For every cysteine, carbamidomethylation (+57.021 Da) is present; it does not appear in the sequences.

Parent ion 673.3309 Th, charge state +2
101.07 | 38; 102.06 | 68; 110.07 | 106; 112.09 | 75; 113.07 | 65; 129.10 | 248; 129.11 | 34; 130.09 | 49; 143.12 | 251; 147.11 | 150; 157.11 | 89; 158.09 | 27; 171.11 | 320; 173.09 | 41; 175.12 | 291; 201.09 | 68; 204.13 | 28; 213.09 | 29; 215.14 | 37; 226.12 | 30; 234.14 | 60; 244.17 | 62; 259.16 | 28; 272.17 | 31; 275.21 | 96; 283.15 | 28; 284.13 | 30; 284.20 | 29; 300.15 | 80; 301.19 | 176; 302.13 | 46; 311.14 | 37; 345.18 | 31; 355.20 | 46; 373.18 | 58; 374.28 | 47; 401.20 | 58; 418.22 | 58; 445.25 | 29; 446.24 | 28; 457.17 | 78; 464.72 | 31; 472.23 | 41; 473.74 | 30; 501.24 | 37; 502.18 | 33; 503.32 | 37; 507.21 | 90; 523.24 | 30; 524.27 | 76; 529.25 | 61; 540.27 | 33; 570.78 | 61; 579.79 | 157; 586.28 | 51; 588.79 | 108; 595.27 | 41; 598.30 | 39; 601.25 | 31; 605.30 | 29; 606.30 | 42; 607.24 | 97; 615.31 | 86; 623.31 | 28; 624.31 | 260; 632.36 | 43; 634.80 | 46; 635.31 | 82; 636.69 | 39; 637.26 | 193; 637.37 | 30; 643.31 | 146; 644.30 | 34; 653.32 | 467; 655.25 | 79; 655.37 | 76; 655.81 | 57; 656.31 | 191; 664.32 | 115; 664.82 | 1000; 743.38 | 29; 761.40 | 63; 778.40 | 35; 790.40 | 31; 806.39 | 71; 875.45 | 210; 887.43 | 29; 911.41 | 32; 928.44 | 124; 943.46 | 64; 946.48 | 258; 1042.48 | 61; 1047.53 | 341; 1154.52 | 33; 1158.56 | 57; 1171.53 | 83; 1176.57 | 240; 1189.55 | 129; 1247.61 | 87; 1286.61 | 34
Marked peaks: 175.12 y1 | 540.27 y4 | 928.44 y7 | 464.72 y7^2+ | 1042.48 y8 | 1189.55 y9 | 595.27 y9^2+ | 418.22 b3 | 806.39 b6 | 943.46 b7 | 472.23 b7^2+ | 529.25 b8^2+ | 1171.53 b9 | 586.28 b9^2+ | 157.11 y1-H2O | 158.09 y1-NH3 | 523.24 y4-NH3 | 911.41 y7-NH3 | 401.20 b3-NH3 | 1154.52 b9-NH3 | 129.11 a1 | 778.40 a6 | 664.32 precursor-H2O^2+ | 664.82 precursor-NH3^2+ | 101.07 imm(Q) | 110.07 imm(H) | 112.09 imm(R-NH3)
Call: RFNPQYHNNR
Estimated probability: 99%
Other contenders: none
Mods: none; Chemical formula: C58H84N22O16; Precursor mass error: +2.7 ppm; Share of listed intensity explained: 30%; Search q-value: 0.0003; Observed mass: 1344.647 Da

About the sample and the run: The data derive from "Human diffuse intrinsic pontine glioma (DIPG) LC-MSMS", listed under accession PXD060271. The analysed material came from Homo sapiens. Recorded for this sample: material: cells; extract: anti-Flag immunoprecipitation. Protein digestion was performed with trypsin. Measured on Q Exactive HF (HCD).